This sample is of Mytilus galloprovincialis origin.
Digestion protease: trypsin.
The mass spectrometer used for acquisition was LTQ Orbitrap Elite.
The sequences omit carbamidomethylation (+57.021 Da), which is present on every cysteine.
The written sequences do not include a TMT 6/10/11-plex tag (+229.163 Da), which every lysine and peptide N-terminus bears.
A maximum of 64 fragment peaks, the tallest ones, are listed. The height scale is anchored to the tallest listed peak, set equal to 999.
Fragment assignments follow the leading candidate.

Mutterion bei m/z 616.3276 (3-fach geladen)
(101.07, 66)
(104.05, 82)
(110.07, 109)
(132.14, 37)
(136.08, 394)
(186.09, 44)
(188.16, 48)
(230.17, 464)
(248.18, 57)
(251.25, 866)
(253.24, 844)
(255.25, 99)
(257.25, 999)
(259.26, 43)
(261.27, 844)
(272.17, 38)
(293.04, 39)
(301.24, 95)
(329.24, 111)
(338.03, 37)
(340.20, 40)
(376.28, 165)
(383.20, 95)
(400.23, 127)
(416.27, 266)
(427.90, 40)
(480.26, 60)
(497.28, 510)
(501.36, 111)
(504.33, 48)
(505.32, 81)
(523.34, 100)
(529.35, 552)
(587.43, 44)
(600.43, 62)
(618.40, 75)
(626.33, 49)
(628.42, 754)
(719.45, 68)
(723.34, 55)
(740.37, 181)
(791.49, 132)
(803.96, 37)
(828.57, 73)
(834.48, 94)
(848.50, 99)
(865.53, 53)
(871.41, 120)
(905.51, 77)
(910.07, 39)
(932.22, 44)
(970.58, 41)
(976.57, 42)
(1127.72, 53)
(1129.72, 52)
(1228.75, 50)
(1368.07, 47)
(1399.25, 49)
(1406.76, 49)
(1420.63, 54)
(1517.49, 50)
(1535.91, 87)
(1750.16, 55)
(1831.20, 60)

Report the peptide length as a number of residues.
A total of 15 residues.

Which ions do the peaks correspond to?
y4 (400.23), y5 +P (497.28), y6 +E (626.33), y7 +N (740.37), y8 +M (871.41), b1 +V (329.24), b2 +S (416.27), b3 +L (529.35), b4 +V (628.42), b5 +Y (791.49), b6 +G (848.50), b7 +Q (976.57), y4-NH3 (383.20), y5-NH3 (480.26), y7-NH3 (723.34), a1 (301.24), a3 (501.36), a4 (600.43), immonium Q (101.07), immonium M (104.05), immonium Y (136.08), cleaved tag (230.17)

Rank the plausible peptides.
VSLVYGQMNEPPGAR [secure, 99%]

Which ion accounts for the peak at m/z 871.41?
Peak m/z 871.41 -> y8: the last 8 residues (MNEPPGAR), charge 1+.